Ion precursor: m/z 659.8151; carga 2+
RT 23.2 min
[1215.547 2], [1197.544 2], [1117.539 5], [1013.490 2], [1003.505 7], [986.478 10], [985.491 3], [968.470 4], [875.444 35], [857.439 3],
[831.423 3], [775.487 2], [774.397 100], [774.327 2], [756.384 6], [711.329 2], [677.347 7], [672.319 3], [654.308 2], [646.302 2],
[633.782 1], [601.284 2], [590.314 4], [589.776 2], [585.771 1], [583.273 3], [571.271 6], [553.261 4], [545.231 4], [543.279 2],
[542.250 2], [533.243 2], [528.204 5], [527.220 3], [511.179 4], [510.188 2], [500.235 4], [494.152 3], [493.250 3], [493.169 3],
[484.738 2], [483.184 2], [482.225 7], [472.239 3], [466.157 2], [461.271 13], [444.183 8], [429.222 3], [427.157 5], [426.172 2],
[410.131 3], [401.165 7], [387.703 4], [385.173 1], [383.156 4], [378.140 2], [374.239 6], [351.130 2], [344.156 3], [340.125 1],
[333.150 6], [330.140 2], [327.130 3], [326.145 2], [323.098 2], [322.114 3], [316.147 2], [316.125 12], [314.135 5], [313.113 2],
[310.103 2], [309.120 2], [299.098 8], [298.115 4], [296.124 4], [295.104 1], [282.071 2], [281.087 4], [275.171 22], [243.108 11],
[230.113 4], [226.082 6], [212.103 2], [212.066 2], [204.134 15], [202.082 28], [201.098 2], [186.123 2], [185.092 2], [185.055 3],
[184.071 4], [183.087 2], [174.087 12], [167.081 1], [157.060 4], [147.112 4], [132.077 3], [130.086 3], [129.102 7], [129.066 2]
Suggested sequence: NSNQTPSESVAGK
Certainty: 99%
Modified residues: none
Precursor mass error: -0.3 ppm
Share of listed intensity explained: 76%
Neutral mass: 1317.616 Da
Marked peaks:
129.066 → internal-AG
129.102 → y1-H2O
130.086 → y1-NH3
147.112 → y1
167.081 → internal-PS-H2O
174.087 → a2
184.071 → b2-H2O
185.055 → b2-NH3
185.092 → internal-PS
186.123 → y2-H2O
202.082 → b2
204.134 → y2
212.103 → internal-QT-H2O
230.113 → internal-QT
243.108 → internal-NQ
275.171 → y3
296.124 → internal-PSE-H2O
298.115 → b3-H2O
299.098 → b3-NH3
314.135 → internal-PSE
316.125 → b3
316.147 → internal-ESV
326.145 → internal-NQT-H2O
330.140 → internal-SNQ
344.156 → internal-NQT
374.239 → y4
387.703 → y8++
401.165 → internal-PSES
426.172 → b4-H2O
427.157 → b4-NH3
429.222 → y9-H2O++
444.183 → b4
461.271 → y5
493.250 → y10-H2O++
500.235 → internal-PSESV
527.220 → b5-H2O
528.204 → b5-NH3
545.231 → b5
571.271 → internal-PSESVA
590.314 → y6
677.347 → y7
756.384 → y8-H2O
774.397 → y8
857.439 → y9-H2O
875.444 → y9
985.491 → y10-H2O
986.478 → y10-NH3
1003.505 → y10
1117.539 → y11

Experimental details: This sample is of Marchantia polymorpha origin. Protease: trypsin. MS/MS on Orbitrap Exploris 480, fragmentation by HCD.